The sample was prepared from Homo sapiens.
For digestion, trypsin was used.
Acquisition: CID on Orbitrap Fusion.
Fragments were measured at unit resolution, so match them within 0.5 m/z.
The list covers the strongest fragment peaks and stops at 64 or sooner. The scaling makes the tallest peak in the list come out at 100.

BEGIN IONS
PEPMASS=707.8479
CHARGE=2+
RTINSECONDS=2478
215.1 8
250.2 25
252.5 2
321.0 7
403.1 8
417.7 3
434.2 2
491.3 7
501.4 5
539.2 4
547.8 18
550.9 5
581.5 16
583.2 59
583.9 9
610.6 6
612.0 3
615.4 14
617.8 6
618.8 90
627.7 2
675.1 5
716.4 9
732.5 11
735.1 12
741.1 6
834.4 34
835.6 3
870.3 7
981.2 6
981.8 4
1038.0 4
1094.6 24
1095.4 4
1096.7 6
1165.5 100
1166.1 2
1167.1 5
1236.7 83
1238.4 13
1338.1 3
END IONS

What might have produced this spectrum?
[TMT6plex]-FDDGAVFLAAC[Carbamidomethyl], 99%

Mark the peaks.
250.2,y2
321.0,y3
434.2,y4
581.5,y5
834.4,b6
835.6,b6 13C
1094.6,b8
1095.4,b8 13C
1165.5,b9
1236.7,b10